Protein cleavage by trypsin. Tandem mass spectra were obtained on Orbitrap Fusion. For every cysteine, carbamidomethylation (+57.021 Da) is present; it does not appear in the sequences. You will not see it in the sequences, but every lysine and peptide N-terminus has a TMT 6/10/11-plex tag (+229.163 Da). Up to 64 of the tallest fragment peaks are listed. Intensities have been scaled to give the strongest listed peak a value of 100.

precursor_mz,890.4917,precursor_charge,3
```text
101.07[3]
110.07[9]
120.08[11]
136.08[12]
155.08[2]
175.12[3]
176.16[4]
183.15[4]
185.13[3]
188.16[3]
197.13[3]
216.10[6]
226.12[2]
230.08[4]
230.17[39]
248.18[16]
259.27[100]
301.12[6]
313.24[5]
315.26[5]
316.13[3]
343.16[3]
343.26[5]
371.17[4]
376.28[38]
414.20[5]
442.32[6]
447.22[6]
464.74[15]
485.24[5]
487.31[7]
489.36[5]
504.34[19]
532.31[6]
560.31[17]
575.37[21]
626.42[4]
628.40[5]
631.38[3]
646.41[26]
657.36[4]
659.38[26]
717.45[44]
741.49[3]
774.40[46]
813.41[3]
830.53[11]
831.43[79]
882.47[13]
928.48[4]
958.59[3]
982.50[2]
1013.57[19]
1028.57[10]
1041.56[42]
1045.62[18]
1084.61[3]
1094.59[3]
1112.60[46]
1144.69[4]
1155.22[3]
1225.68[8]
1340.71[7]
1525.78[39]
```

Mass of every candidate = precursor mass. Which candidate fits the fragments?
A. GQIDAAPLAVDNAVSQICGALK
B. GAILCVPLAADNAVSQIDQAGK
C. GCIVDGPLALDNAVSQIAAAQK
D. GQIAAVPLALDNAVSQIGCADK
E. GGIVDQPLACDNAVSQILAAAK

C, i.e. GCIVDGPLALDNAVSQIAAAQK. Matched b and y ions stand at 3 for A, 2 for B, 20 for C, 1 for D and 1 for E.

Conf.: confident
Peaks accounted for: 831.43: b_6; 774.40: b_5; 1112.60: b_9; 717.45: y_5; 1041.56: b_8; 230.17: whole tag; 1525.78: b_13; 376.28: y_1; 659.38: b_4; 646.41: y_4; 575.37: y_3; 504.34: y_2; 1013.57: a_8; 1045.62: y_8; 560.31: b_3; 830.53: y_6; 1225.68: b_10; 1340.71: b_11; 487.31: y_2-NH3; 301.12: internal-DNA; 447.22: b_2; 216.10: internal-SQ; 532.31: a_3; 628.40: y_4-H2O; 414.20: internal-ALDN; 1144.69: y_9; 928.48: b_7; 230.08: internal-DN; 813.41: b_6-H2O; 101.07: immonium Q; 958.59: y_7; 1084.61: a_9; 1094.59: b_9-H2O; 631.38: a_4; 343.16: internal-LDN; 185.13: internal-LA; 155.08: internal-GP